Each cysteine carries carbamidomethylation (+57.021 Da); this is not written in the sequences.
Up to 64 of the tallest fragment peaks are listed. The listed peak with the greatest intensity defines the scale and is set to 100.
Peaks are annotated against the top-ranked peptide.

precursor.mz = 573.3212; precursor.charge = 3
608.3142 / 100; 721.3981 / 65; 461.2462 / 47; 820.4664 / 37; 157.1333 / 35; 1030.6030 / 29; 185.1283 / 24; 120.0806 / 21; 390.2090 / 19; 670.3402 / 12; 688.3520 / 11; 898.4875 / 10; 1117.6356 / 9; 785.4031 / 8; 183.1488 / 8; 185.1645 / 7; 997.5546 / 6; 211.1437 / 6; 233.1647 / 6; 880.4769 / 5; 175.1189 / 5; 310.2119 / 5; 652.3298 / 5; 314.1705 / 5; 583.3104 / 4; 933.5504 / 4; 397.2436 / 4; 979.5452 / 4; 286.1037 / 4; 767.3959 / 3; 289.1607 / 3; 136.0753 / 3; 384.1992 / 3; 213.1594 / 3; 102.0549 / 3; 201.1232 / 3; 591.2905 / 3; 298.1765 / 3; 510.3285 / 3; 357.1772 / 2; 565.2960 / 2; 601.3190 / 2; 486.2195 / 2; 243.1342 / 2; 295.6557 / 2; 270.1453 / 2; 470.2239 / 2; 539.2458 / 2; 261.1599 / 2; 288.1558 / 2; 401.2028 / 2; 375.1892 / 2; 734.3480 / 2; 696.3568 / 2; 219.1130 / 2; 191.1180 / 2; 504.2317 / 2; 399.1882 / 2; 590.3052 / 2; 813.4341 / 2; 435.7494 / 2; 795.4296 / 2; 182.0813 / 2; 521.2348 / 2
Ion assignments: imm E (102.0549), imm F (120.0806), a2 (157.1333), y1 (175.1189), int PI-CO (183.1488), b2 (185.1283), int IV-CO (185.1645), int FA-CO (191.1180), int SL (201.1232), int PI (211.1437), int IV (213.1594), int FA (219.1130), int IF-CO (233.1647), int LE (243.1342), int IF (261.1599), int SSL-H2O (270.1453), int SSL (288.1558), y2 (289.1607), y5-H2O²⁺ (295.6557), int LSP (298.1765), int PIV (310.2119), b3 (314.1705), int SSLS (375.1892), y3 (390.2090), int SPIV (397.2436), b4 (401.2028), y4 (461.2462), b5-H2O (470.2239), b6-H2O (583.3104), y5-H2O (590.3052), y5-NH3 (591.2905), b6 (601.3190), y5 (608.3142), b7-H2O (670.3402), b7 (688.3520), y6 (721.3981), b8-H2O (767.3959), b8 (785.4031), y7 (820.4664), b9-H2O (880.4769), b9 (898.4875), y8 (933.5504), b10-H2O (979.5452), b10 (997.5546), y9 (1030.6030), y10 (1117.6356)
Proposed peptide: ALESSLSPIVIFATNR (high)
Elemental formula: C77H128N20O24; Calculated monoisotopic mass: 1716.9410 Da; Precursor mass error: +0.4 ppm; Explained intensity: 93%; Backbone bonds with an ion: 13 of 15; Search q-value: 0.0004; Measured neutral mass: 1716.942 Da; Residues whose order the peaks leave open: A1-L2, S5-L6

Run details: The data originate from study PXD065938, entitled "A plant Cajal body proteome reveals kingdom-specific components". Sample source (organism): Nicotiana benthamiana. The sample: material: leaf nuclear fractions and isolated Cajal bodies; extract: fluorescence-activated sorted nuclei and particles, crosslink reversed; method: label-free, Orbitrap Exploris 480, top20 HCD; pooled peak list. Protein cleavage by trypsin. Fragment peaks have been charge-reduced to 1+ wherever their charge could be determined.